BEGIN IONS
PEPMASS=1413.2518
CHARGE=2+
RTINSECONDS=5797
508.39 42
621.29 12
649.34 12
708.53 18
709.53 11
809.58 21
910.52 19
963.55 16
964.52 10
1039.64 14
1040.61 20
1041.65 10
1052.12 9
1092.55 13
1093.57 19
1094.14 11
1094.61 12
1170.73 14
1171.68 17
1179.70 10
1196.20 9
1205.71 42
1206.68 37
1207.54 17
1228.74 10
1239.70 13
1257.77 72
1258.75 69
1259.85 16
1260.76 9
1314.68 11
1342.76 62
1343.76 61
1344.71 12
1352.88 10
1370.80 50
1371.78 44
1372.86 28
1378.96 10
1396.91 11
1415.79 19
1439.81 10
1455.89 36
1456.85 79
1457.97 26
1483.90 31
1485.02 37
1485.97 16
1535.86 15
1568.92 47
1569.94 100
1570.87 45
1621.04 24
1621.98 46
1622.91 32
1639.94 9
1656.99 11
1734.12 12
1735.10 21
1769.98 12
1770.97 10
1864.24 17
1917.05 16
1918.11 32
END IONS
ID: (+304.21)-MVNGQEELHIISMETTSIGK(+304.21)
Conf.: 99%
PTMs: a TMTpro tag on the N-terminus and a TMTpro tag on K20
Molecular formula: C109[13C]14H207N27[15N]4O39S2
Calculated monoisotopic mass: 2824.4960 Da
Bond coverage: 13 of 19
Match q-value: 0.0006
Neutral mass: 2824.489 Da
Order not fixed by the main ion series: M1-N3, G4-E6, S17-I18, G19-K20
Annotation:
y2: 508.39
y4: 708.53
y5: 809.58
y6: 910.52
y7: 1039.64
y8: 1170.73
y9: 1257.77
y10: 1370.80
y11: 1483.90
y12: 1621.04
y13: 1734.12
b3: 649.34
b6: 963.55
b7: 1092.55
b8: 1205.71
b9: 1342.76
b10: 1455.89
b11: 1568.92
y9-H2O: 1239.70
y10-H2O: 1352.88
b13-NH3: 1769.98
a9: 1314.68
b6 M+1: 964.52
b8 M+1: 1206.68
y9 M+1: 1258.75
b9 M+1: 1343.76
y10 M+1: 1371.78
b13-NH3 M+1: 1770.97

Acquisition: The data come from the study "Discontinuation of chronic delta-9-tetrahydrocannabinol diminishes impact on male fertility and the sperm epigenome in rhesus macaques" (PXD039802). The sample under study is from Macaca mulatta. Recorded for this sample: run type: fraction series; material: seminal fluid; mixed conditions: pre-THC, moderate THC, heavy THC and post-discontinuation samples plus pooled reference. Protease: trypsin. MS/MS acquired on Orbitrap Fusion. Fragment m/z values are accurate only to about 0.5.